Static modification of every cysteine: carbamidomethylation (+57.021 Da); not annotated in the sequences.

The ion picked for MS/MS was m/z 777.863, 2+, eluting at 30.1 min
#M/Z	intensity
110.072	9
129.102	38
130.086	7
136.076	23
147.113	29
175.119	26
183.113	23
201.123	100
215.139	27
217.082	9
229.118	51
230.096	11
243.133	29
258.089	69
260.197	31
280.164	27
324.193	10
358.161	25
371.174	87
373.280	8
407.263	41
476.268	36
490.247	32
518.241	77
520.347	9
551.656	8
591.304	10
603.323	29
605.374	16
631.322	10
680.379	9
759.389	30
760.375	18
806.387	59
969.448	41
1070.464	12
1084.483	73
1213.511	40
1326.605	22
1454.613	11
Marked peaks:
m/z 147.113: y1
m/z 260.197: y2
m/z 476.268: y4
m/z 591.304: y5
m/z 806.387: y7
m/z 969.448: y8
m/z 1084.483: y9
m/z 1213.511: y10
m/z 1326.605: y11
m/z 229.118: b2
m/z 129.102: y1-H2O
m/z 130.086: y1-NH3
m/z 324.193: b3-H2O
m/z 201.123: a2
m/z 215.139: LE-CO internal
m/z 217.082: SE internal
m/z 243.133: LE internal
m/z 358.161: LED internal
m/z 136.076: imm(Y)
Candidate peptides:
- EVLEDYSQDSEIK | confident, 99%
Formula: C66H103N15O28
Calculated monoisotopic mass: 1553.7097 Da
Backbone bonds with an ion: 9 of 12
Organism: Apis mellifera
Observed mass: 1553.711 Da
Stretches of unproven order: E1-V2, S7-Q8, S10-E11

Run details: Origin (species): Apis mellifera. Proteolysis: trypsin. The mass spectrometer was Q Exactive.